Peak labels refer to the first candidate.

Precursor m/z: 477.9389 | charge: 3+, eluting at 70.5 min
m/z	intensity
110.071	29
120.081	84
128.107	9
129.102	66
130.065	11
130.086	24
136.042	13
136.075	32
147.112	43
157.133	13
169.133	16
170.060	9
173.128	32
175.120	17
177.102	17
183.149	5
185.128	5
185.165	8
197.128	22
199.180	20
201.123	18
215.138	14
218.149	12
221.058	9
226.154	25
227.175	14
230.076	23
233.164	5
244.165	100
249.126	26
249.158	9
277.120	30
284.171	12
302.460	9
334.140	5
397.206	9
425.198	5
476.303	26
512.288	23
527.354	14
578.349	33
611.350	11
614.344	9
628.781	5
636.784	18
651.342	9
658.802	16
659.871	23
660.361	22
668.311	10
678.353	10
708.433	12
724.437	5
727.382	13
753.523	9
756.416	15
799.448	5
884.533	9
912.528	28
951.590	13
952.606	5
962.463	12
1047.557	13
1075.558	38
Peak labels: 120.081 (immonium F) | 129.102 (y1-H2O) | 130.086 (y1-NH3) | 147.112 (y1) | 226.154 (y2-H2O) | 244.165 (y2) | 249.126 (a2) | 277.120 (b2) | 334.140 (b3) | 425.198 (b7++) | 476.303 (y8++) | 578.349 (y10++) | 651.342 (y11-NH3++) | 659.871 (y11++) | 951.590 (y8) | 962.463 (b8) | 1047.557 (a9) | 1075.558 (b9)
Peptide matches:
- LM[Dioxidation]GFPDRLLLPK - fairly high
Elemental formula: C66H110N16O17S | Monoisotopic mass: 1430.7956 Da | Explained intensity: 48% | Backbone bonds with an ion: 9 of 11

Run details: The sample originates from Nasonia vitripennis. The peptides come from proteins digested with trypsin. Acquisition instrument: Q Exactive HF.